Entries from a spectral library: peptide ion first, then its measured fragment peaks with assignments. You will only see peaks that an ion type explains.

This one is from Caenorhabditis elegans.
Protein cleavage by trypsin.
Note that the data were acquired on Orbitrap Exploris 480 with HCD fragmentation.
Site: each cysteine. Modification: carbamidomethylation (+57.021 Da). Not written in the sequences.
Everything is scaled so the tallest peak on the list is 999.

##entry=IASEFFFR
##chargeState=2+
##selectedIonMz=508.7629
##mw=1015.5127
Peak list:
832.395:999 = y6
903.432:652 = y7
157.133:507 = a2
185.127:373 = b2
616.320:290 = y4
745.365:157 = y5
120.080:154 = imm. F
175.118:140 = y1
322.186:111 = y2
305.160:99 = y2-NH3
469.257:97 = y3
END
Match confidence: 99%

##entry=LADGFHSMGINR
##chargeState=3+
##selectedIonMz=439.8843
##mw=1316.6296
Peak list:
677.339:999 = y6
602.774:930 = y11++
567.263:818 = y10++
120.080:580 = imm. F
157.133:554 = a2
407.701:437 = y7++
175.118:424 = y1
510.250:388 = y9++ iso1
509.747:323 = y9++
590.313:308 = y5
185.130:208 = b2
END
Match confidence: 99%

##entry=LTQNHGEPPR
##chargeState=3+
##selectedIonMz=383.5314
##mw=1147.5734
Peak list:
518.248:999 = y9++
187.143:790 = a2
369.222:650 = y3
459.215:453 = y8-NH3++
555.286:420 = y5
346.675:251 = y6++
403.696:235 = y7++
458.721:235 = y8-H2O++
692.343:208 = y6
806.386:203 = y7
175.118:201 = y1
509.736:199 = y9-NH3++
215.138:170 = b2
230.111:168 = int(TQ)
509.246:105 = y9-H2O++
467.728:87 = y8++
395.184:82 = y7-NH3++
498.265:62 = y4
252.108:60 = int(NH)
195.088:52 = int(HG)
344.154:49 = int(TQN)
481.214:49 = int(TQNH)
272.169:45 = y2
380.166:42 = int(QNH)
167.092:41 = int(HG-CO)
197.128:36 = b2-H2O
352.198:36 = y3-NH3
185.114:33 = y3++
345.838:32 = y9+++
END
Match confidence: 99%

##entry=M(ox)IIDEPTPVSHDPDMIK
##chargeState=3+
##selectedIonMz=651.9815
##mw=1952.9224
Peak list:
233.131:999 = a2
569.779:350 = y10++
603.315:342 = y5
261.126:252 = b2
1138.542:252 = y10
147.112:227 = y1
668.830:207 = y12++
374.209:188 = b3
942.434:177 = y8
129.101:159 = y1-H2O
847.397:122 = y15++
724.347:113 = y13-H2O++
790.865:108 = y14++
199.107:100 = int(PT)
229.118:96 = int(ID)
855.401:84 = y7
130.086:81 = y1-NH3
536.247:80 = int(PVSHD)
260.196:74 = y2
718.341:73 = y6
197.127:72 = b2-CH4SO
471.720:71 = y8++
1336.660:70 = y12
391.235:66 = y3
171.112:63 = int(PT-CO)
310.212:58 = b3-CH4SO
752.379:51 = b7-CH4SO
659.821:49 = y12-H2O++
358.162:47 = int(IDE)
1239.592:47 = y11
1041.503:45 = y9
782.354:44 = b14++
816.386:41 = b7
395.228:41 = int(PTPV)
733.342:40 = y13++
245.075:39 = int(DE)
489.237:36 = b4
618.283:36 = b5
521.251:34 = y9++
620.307:34 = y11++
181.096:33 = int(PT-H2O)
END
Match confidence: 99%

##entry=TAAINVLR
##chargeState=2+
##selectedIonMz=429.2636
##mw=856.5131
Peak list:
685.433:999 = y6
145.096:931 = a2
173.091:687 = b2
501.312:404 = y4
614.399:397 = y5
175.117:275 = y1
244.128:183 = b3
756.474:180 = y7
288.202:85 = y2
387.274:69 = y3
END
Match confidence: 99%